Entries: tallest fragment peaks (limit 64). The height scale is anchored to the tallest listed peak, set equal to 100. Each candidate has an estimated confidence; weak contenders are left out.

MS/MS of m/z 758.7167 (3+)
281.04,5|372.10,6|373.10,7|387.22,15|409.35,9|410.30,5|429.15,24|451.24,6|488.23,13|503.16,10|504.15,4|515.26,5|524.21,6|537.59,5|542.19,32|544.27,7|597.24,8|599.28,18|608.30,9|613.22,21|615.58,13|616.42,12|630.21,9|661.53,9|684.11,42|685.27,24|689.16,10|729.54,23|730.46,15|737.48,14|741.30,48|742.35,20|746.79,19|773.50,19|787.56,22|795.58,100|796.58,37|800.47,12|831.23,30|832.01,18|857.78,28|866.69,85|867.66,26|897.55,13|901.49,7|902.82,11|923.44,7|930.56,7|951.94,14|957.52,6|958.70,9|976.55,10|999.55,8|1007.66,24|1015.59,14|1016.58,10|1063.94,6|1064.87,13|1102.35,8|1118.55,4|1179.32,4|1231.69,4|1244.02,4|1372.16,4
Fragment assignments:
373.10  b3+
451.24  y8++
488.23  y4+
599.28  y5-NH3+
615.58  y11++
630.21  b13++
689.16  y12++
729.54  y6+
773.50  b16++
795.58  y15++
800.47  y7+
831.23  y16++
866.69  y17++
901.49  y8+
923.44  y18++
951.94  y19++
958.70  b19++
1015.59  y9+
1016.58  y9+ 13C
1064.87  b21++
Call: [+43.0058]-AEEGIAAGGVM[+15.9949]DVNTALQEVLK
Conf.: toss-up
Measured neutral mass: 2273.128 Da

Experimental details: Species in the dataset: Homo sapiens and Mus musculus. Sample details: method: CID, ion trap MS/MS peak list (MaxQuant). Proteins were cut into peptides with trypsin. Fragments were measured at unit resolution, so match them within 0.5 m/z.